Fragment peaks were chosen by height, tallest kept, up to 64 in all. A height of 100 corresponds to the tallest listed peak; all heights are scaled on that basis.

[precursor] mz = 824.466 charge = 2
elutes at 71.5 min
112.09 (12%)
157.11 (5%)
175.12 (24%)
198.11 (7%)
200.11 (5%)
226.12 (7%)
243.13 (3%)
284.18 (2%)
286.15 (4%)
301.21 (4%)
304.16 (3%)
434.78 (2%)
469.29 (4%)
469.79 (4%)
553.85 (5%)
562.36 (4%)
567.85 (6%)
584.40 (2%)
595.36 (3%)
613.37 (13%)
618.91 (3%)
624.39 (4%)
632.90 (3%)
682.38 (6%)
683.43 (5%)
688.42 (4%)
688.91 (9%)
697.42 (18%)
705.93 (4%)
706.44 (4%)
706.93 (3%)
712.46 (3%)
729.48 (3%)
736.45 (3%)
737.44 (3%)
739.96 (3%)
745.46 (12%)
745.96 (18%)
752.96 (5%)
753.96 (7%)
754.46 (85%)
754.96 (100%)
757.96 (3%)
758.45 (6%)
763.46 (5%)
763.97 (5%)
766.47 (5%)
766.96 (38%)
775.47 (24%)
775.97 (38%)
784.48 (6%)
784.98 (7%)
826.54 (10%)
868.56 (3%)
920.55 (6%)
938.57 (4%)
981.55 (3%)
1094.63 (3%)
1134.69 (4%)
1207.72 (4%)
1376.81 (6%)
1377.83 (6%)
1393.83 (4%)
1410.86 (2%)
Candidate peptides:
1) (itraq4)-RLLGQRS(ph)PVLER (very strong, 99%)
Mods: an iTRAQ 4-plex tag on the N-terminus and phosphorylation on S7
Formula: C65[13C]3H123N23[15N]O21P
Calculated monoisotopic mass: 1646.9103 Da
Explained intensity: 25%
Bond coverage: 7 of 11
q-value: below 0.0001
Source protein: Synaptopodin (Synpo, Q8CC35)
Protein positions: 529-540
Taxon: Mus musculus
Observed mass: 1646.917 Da
Order not shown by the fragments: L2-G4, P8-L10
Fragment assignments: immonium R-NH3 112.09 | y1-H2O 157.11 | y1 175.12 | y2-H2O 286.15 | b1 301.21 | y2 304.16 | b6^2+ 434.78 | b7-H3PO4^2+ 469.29 | b4 584.40 | y5-H2O 595.36 | y5 613.37 | y6-H3PO4 682.38 | b11-H3PO4^2+ 688.42 | b5 712.46 | prec-H3PO4^2+ 775.47 | prec-H3PO4^2+ M+1 775.97 | b6 868.56

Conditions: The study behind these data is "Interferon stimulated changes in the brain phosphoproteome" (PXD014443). The sample material stems from Mus musculus. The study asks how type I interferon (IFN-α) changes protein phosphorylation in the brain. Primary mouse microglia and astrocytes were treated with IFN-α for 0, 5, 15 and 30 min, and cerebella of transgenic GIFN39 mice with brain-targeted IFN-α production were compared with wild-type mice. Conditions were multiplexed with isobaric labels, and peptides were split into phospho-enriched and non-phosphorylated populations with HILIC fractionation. Experimental condition: material: primary astrocytes; extract: singly phosphorylated peptides; fraction: 2. Proteolytic enzyme: trypsin. The peptides were measured on Q Exactive.